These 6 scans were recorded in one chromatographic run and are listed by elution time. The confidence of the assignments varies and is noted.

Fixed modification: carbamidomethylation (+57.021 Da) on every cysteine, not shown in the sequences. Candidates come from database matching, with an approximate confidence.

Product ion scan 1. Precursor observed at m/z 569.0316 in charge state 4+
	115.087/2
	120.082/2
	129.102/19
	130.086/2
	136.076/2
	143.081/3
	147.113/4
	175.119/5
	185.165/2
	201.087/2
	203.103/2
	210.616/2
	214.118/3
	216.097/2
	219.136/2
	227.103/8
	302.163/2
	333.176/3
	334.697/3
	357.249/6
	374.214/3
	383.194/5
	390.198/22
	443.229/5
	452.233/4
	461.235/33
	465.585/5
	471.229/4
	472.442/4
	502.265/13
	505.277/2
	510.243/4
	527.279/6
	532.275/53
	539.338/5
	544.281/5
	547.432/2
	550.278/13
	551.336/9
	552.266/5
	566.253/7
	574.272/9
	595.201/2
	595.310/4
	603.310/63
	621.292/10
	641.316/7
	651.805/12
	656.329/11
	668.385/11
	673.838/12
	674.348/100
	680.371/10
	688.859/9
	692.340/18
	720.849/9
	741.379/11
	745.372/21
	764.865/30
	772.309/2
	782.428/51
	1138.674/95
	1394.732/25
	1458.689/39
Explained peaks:
internal AA-CO: 115.087
F immonium: 120.082
y1-H2O: 129.102
y1-NH3: 130.086
internal AA: 143.081
y1: 147.113
internal AAA: 214.118
internal SQ: 216.097
internal PE: 227.103
y7^2: 302.163
y3: 333.176
y4: 390.198
y5-H2O: 443.229
y5: 461.235
b4: 502.265
b13^3: 510.243
y6: 532.275
y7: 603.310
y8-H2O: 656.329
y8: 674.348
b13^2: 764.865
Proposed peptide: FKPEPEQEKESQAAAAAAGGEK [90%]
Intensity explained: 45%
Protein: Uncharacterized protein (CHLRE_06g291550v5, A0A2K3DQA0)

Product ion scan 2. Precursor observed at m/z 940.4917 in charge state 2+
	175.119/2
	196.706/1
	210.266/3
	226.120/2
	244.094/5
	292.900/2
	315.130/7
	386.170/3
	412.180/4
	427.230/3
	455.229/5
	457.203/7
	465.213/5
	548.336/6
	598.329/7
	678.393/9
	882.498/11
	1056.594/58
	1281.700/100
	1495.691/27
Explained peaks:
internal PQ: 226.120
b2: 244.094
b3: 315.130
b4: 386.170
b5: 457.203
y10: 1056.594
y12: 1281.700
Proposed peptide: DQAAAAAPQPELLDVSGVK [90%]
Intensity explained: 68%
Protein: S1 motif domain-containing protein (CHLRE_10g428750v5, A0A2K3D9Q2)

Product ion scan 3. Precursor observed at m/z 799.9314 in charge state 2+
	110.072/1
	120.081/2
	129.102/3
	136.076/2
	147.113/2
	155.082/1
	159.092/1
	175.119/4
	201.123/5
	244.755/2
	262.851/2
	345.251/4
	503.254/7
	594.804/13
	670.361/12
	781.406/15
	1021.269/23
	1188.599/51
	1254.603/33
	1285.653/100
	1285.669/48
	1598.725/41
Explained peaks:
F immonium: 120.081
y1-H2O: 129.102
y1: 147.113
internal PG: 155.082
b2: 201.123
y6: 503.254
y13^2: 594.804
y13: 1188.599
y14: 1285.653
Proposed peptide: TVLPPGAEFIAGGGNAK [90%]
Intensity explained: 49%
Protein: Eukaryotic translation initiation factor 2A (CHLRE_08g375900v5, A0A2K3DHP9)

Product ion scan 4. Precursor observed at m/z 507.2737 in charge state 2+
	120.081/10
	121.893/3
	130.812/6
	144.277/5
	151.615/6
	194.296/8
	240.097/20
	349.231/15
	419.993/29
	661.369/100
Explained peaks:
F immonium: 120.081
b2: 240.097
y5: 661.369
Proposed peptide: (-17.03)-QQLPELFR [90%]
Intensity explained: 64%
Protein: Acyl-CoA dehydrogenase (CHLRE_16g675850v5, A0A2K3CVE5)

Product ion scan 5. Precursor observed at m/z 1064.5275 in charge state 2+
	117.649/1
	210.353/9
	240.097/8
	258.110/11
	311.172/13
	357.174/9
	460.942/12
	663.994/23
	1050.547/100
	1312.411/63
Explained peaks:
b2-H2O: 240.097
b2: 258.110
b3: 357.174
y9: 1050.547
Proposed peptide: EQVTSM(+15.99)LSSVGFTEELLNK [60%]

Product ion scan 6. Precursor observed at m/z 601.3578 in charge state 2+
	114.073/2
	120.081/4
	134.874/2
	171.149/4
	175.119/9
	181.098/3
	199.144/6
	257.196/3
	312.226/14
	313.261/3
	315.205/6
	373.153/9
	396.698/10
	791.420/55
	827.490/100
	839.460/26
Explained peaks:
F immonium: 120.081
a2: 171.149
y1: 175.119
b2: 199.144
b3: 312.226
y6: 791.420
Proposed peptide: VVLVPPFFQR [90%]
Intensity explained: 36%
Protein: Uncharacterized protein (CHLRE_08g358552v5, A0A2K3DG91)

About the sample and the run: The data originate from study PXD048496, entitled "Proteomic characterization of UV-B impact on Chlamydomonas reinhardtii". The sample was taken from Chlamydomonas reinhardtii. The digestion used trypsin. Tandem mass spectra were obtained on Q Exactive HF.